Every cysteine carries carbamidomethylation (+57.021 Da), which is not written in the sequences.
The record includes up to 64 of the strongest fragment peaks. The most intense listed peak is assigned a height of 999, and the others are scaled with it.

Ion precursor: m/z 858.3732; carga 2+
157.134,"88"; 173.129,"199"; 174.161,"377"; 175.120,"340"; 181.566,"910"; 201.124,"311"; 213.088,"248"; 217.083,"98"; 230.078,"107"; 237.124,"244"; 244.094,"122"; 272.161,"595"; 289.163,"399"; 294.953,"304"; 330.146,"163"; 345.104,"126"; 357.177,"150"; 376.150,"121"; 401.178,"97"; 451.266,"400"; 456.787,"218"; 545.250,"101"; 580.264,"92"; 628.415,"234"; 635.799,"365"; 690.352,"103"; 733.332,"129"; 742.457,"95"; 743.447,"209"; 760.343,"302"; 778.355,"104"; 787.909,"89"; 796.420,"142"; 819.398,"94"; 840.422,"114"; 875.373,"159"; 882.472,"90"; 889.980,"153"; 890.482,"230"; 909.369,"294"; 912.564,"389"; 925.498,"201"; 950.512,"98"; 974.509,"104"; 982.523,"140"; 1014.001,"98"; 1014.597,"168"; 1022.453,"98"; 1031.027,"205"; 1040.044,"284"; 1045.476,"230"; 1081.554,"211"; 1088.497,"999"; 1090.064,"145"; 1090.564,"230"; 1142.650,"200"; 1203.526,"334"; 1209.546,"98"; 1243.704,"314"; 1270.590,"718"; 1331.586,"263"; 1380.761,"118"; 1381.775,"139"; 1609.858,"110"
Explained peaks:
- 175.120: y1 +R
- 760.343: y5
- 875.373: y6 +D
- 1045.476: y7 +K[Acetyl]
- 1270.590: y9 +PQ
- 635.799: y9(2+)
- 230.078: b2 +DN
- 345.104: b3 +D
Top candidate: DNDTPQK[Acetyl]DYYCVR
Reliability: very high
Elemental formula: C72H106N20O27S
Error: +3.6 ppm
Matched intensity: 16%
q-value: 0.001
Taxon: Saccharomyces cerevisiae

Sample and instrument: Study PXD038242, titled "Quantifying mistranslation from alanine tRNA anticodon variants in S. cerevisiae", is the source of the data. The sample was sourced from Saccharomyces cerevisiae. Sample conditions: material: cells; medium: medium lacking leucine and uracil. Enzymatic digestion was performed using trypsin. Fragment spectra were generated by HCD and measured on Orbitrap Eclipse.